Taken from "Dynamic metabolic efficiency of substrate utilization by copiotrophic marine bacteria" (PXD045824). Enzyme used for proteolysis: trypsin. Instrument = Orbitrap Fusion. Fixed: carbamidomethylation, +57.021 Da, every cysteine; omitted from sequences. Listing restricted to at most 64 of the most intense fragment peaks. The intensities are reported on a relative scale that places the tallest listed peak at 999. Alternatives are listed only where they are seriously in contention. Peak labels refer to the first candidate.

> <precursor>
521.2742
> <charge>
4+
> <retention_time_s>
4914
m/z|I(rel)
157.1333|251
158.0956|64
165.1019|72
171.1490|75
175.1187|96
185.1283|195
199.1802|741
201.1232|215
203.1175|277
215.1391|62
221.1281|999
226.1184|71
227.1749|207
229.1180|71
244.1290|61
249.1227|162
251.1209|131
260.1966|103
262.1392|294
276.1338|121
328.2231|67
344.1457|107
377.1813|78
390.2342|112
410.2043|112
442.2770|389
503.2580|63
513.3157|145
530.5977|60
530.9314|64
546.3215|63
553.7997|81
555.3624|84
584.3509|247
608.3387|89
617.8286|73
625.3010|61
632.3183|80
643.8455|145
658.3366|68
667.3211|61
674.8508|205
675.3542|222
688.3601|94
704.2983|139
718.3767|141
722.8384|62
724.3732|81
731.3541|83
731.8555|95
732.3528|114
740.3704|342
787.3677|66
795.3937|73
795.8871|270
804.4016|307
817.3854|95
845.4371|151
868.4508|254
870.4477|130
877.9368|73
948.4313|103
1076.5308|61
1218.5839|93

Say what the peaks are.
y_2 +DK at 262.1392 | y_3 +K at 390.2342 | y_5 +AF at 608.3387 | y_9^2 at 553.7997 | y_10^2 +Q at 617.8286 | y_11^2 +N at 674.8508 | y_12^2 +M at 740.3704 | y_13^2 +Q at 804.4016 | y_14^2 +F at 877.9368 | b_2 +II at 227.1749 | b_3 +T at 328.2231 | y_2-18 at 244.1290 | y_12-17^2 at 731.8555 | y_13-18^2 at 795.3937 | y_13-17^2 at 795.8871 | a_2 at 199.1802 | int TFQ at 377.1813 | y_11^2+i at 675.3542 | y_12-17^2+i at 732.3528

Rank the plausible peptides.
IITFQMNQNRVEAFKDK
Probability: 0.99
Alternative assignments: none in contention

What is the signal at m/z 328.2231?
The peak at m/z 328.2231 is b_3: the first 3 residues (IIT), charge 1+.

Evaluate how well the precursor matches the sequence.
Theoretical m/z 521.2755; mass error -2.4 ppm.

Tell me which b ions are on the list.
b2 and b3.